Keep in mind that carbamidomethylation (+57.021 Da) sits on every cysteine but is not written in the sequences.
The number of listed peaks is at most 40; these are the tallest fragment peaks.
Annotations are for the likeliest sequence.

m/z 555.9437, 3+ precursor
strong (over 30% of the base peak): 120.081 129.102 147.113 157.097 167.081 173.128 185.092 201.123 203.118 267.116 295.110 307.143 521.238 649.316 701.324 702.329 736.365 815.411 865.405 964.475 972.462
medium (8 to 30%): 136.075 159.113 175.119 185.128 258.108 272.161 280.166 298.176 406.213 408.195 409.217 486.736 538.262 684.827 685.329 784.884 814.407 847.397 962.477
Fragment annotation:
  147.113 y1+
  307.143 y2+
  406.213 y3+
  521.238 y4+
  736.365 y6+
  865.405 y7+
  964.475 y8+
  684.827 y12++
  784.884 y14++
  185.092 b2+
  298.176 b3+
  129.102 y1-H2O+
  847.397 y7-H2O+
  167.081 b2-H2O+
  280.166 b3-H2O+
  157.097 a2+
  173.128 int(SL-CO)
  185.128 int(LA)
  201.123 int(SL)
  258.108 int(AAD)
  272.161 int(SLA)
  120.081 imm F
  685.329 y12++ M+1
Sequences that fit:
  PSLAADFVESKDVCK (99%)
Chemical formula: C72H116N18O25S
Error: +0.8 ppm
Protein match: Albumin (ALB, P02768)
Residues: 327-341
Taxon: Homo sapiens
Residues whose order the peaks leave open: A4-F7, S10-K11

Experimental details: Sample: Homo sapiens. Conditions of this sample: material: urine; clinical group: healthy; extract: protein fraction (ultrafiltration retentate, digested); fraction: fraction 6; method: LC-MS/MS, Q Exactive. Fragmentation method: HCD.